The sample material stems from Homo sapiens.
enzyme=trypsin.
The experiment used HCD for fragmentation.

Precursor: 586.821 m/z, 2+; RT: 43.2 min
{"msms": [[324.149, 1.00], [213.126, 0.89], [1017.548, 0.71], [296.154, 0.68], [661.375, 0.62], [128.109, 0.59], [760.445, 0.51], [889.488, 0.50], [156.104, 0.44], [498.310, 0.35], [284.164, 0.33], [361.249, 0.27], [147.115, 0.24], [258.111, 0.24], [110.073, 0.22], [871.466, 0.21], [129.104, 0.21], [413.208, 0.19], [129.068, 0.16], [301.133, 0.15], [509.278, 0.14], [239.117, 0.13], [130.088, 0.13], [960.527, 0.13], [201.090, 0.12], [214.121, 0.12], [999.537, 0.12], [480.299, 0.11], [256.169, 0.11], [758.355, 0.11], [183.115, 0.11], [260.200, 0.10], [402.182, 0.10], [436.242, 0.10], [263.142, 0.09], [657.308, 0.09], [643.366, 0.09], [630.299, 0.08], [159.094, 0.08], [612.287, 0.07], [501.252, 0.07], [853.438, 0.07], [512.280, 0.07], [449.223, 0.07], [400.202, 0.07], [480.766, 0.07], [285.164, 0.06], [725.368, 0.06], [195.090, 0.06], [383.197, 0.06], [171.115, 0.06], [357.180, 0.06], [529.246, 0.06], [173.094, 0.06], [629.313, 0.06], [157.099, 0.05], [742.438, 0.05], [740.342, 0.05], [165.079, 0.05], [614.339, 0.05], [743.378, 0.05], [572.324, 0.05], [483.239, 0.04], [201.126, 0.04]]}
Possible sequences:
#1 (ac)-LGAEVYHTLK [0.99]
PTMs: acetylation on the N-terminus
Molecular formula: C54H85N13O16
Theoretical neutral mass: 1171.6237 Da
Backbone bonds with an ion: 9 of 9
From protein: Gamma-enolase (ENO2, P09104)
Position in protein: 184-193
Annotated peaks: 110.073 = imm. H, 128.109 = a1, 129.068 = GA internal, 129.104 = y1-H2O, 130.088 = y1-NH3, 147.115 = y1, 156.104 = b1, 173.094 = AE-CO internal, 201.090 = AE internal, 213.126 = b2, 239.117 = HT internal, 256.169 = a3, 258.111 = GAE internal, 260.200 = y2, 263.142 = VY internal, 284.164 = b3, 301.133 = YH internal, 357.180 = GAEV internal, 361.249 = y3, 400.202 = VYH internal, 402.182 = YHT internal, 413.208 = b4, 436.242 = y7-H2O²⁺, 480.299 = y4-H2O, 480.766 = y8²⁺, 498.310 = y4, 501.252 = VYHT internal, 509.278 = y9²⁺, 512.280 = b5, 529.246 = EVYH internal, 643.366 = y5-H2O, 661.375 = y5, 742.438 = y6-H2O, 760.445 = y6, 889.488 = y7, 960.527 = y8, 999.537 = y9-H2O, 1017.548 = y9